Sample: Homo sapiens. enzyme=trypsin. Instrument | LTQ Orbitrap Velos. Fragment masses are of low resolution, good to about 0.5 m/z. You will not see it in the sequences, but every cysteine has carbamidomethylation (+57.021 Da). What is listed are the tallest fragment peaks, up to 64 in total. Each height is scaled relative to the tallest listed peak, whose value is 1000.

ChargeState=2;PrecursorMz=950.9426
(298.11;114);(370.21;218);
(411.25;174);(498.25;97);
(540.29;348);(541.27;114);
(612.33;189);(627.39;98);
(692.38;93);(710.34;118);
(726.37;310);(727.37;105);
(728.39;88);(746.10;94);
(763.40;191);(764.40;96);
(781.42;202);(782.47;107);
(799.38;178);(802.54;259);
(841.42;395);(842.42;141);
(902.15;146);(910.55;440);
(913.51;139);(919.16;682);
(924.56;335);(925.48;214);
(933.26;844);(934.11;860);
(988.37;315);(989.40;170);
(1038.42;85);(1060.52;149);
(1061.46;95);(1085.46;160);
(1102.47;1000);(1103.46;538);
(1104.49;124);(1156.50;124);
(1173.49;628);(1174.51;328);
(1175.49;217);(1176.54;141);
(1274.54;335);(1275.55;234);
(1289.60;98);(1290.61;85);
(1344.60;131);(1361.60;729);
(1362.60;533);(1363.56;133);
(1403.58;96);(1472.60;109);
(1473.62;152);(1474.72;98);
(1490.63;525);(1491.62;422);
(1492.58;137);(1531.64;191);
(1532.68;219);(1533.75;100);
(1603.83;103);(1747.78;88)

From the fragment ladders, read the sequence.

The neutral mass is 1899.871 Da for the 2+ precursor at m/z 950.9426.

Here is the y series, read from the C-terminus and starting from water plus a proton (19.018):
y ion 370.21: +351.19 = a stretch that the mass alone does not identify
y ion 498.25: +128.04 = K/Q
y ion 612.33: +114.08 = N
y ion 726.37: +114.04 = N
y ion 841.42: +115.05 = D
y ion 988.37: +146.95 = a mass that would fit F, or M(+15.99)
y ion 1102.47: +114.10 = N
y ion 1173.49: +71.02 = A
y ion 1274.54: +101.05 = T
y ion 1361.60: +87.06 = S
y ion 1490.63: +129.03 = E
y ion 1603.83: +113.20 = L/I
End of the y ladder to MH+: 297.05 = a gap that could be C(+57.02) + H

The b ladder begins at 1.007 (a proton) and is read from the N-terminus:
b ion 298.11: +297.10 = a gap that could be C(+57.02) + H
b ion 411.25: +113.14 = L/I
b ion 540.29: +129.04 = E
b ion 627.39: +87.10 = S
b ion 728.39: +101.00 = T
b ion 799.38: +70.99 = A
b ion 913.51: +114.13 = N
b ion 1060.52: +147.01 = a mass that would fit F, or M(+15.99)
b ion 1289.60: +229.08 = a gap that could be D + N, or K/Q + T
b ion 1403.58: +113.98 = N
b ion 1531.64: +128.06 = K/Q
Last b -> MH+ - H2O (whole peptide): 351.23 = a stretch that the mass alone does not identify

So far the sequence reads [gap 297.10]LESTAN[gap 147.01]DNN(K/Q)[gap 351.19], with masses in place of the unread parts. L stands for leucine or isoleucine, which have the same mass.

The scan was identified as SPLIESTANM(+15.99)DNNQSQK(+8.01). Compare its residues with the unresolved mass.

- SPL: calculated 297.169, observed 297.10
- M(+15.99): calculated 147.035, observed 147.01
- SQK(+8.01): calculated 351.200, observed 351.19
Total: 1899.872 Da calculated, 1899.871 Da from the precursor.

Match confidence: 99%
Peak annotations: 370.21 y3, 498.25 y4, 612.33 y5, 726.37 y6, 841.42 y7, 988.37 y8, 1102.47 y9, 1173.49 y10, 1274.54 y11, 1361.60 y12, 1490.63 y13, 746.10 y13^2, 1603.83 y14, 802.54 y14^2, 298.11 b3, 411.25 b4, 540.29 b5, 627.39 b6, 728.39 b7, 799.38 b8, 913.51 b9, 1060.52 b10, 1289.60 b12, 1403.58 b13, 1531.64 b14, 1085.46 y9-NH3, 1156.50 y10-NH3, 1344.60 y12-NH3, 1472.60 y13-H2O, 1473.62 y13-NH3, 710.34 b7-H2O, 781.42 b8-H2O, 541.27 b5 iso1, 727.37 y6 iso1, 782.47 b8-H2O iso1, 842.42 y7 iso1, 989.40 y8 iso1, 1061.46 b10 iso1, 1103.46 y9 iso1, 1174.51 y10 iso1, 1275.55 y11 iso1, 1290.61 b12 iso1, 1362.60 y12 iso1, 1474.72 y13-NH3 iso1, 1491.62 y13 iso1, 1532.68 b14 iso1